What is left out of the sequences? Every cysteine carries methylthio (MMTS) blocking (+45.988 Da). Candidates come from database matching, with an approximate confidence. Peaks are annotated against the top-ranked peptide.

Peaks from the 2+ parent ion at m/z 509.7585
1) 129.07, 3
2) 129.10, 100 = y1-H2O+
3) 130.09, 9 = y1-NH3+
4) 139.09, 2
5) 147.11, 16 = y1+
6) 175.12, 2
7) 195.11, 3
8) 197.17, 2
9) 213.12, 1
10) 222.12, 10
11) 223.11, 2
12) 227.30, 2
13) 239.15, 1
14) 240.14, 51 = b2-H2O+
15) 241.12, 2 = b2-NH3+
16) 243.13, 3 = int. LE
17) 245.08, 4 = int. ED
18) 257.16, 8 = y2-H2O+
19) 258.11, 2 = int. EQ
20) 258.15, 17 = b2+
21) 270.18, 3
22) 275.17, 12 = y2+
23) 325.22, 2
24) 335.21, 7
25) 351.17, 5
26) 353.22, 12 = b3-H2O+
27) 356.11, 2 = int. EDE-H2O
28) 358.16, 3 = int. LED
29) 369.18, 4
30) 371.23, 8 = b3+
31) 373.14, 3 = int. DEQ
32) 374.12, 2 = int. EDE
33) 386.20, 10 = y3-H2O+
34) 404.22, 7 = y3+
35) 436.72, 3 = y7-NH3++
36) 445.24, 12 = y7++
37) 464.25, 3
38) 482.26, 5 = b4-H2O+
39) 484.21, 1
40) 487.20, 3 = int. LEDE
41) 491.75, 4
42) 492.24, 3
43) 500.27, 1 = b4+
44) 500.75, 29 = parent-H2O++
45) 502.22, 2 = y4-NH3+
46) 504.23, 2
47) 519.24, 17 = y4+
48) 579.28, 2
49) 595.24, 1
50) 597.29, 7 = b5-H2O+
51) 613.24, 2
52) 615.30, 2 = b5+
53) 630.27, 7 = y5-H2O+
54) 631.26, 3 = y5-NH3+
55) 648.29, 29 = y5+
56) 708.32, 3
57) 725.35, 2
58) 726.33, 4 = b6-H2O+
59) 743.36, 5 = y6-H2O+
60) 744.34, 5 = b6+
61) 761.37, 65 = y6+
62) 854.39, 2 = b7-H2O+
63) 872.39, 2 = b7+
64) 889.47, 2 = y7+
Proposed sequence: EKLEDEQK
Reliability: 0.99
Mods: none
Elemental formula: C42H71N11O18
Precursor error: +4.5 ppm
Matched intensity: 87%
Bonds covered: 7 of 7
Observed mass: 1017.502 Da
Order not shown by the fragments: none

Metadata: The material is from Arabidopsis thaliana. Sample details: strain: Col-0; material: seedlings, 7-day-old; extract: streptavidin pull-down of biotinylated proteins, on-bead trypsin digest. The digest was prepared with trypsin. Fragmentation was carried out by HCD, with Orbitrap Exploris 480 as the instrument.